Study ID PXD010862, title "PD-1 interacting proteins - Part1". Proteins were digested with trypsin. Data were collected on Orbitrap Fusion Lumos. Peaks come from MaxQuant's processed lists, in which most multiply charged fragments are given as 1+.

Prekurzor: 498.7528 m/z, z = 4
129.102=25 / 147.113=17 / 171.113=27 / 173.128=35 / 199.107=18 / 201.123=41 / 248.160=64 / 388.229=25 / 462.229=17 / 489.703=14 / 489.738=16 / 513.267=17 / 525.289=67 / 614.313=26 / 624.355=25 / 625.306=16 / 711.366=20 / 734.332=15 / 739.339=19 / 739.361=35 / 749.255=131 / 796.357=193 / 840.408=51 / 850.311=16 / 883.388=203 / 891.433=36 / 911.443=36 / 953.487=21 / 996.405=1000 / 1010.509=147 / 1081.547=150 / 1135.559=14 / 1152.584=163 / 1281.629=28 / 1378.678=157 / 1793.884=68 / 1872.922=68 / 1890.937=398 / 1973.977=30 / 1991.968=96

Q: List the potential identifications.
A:
* TPGKTEPEAAGSNQVHNVR	0.99

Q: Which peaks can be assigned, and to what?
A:
388.229: y3
525.289: y4
624.355: y5
953.487: y8
1010.509: y9
1081.547: y10
1152.584: y11
1281.629: y12
1378.678: y13
1793.884: y17
1890.937: y18
199.107: b2
614.313: b6
711.366: b7
840.408: b8
911.443: b9
1135.559: y11-NH3
1872.922: y18-H2O
171.113: a2
513.267: internal-PGKTE

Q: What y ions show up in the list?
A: y3, y4, y5, y8, y9, y10, y11, y12, y13, y17 and y18.

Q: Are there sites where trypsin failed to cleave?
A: Missed cleavages: 1; C-terminal to K4.

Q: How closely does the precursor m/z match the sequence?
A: The error is 0.0 ppm, given a calculated m/z of 498.7528.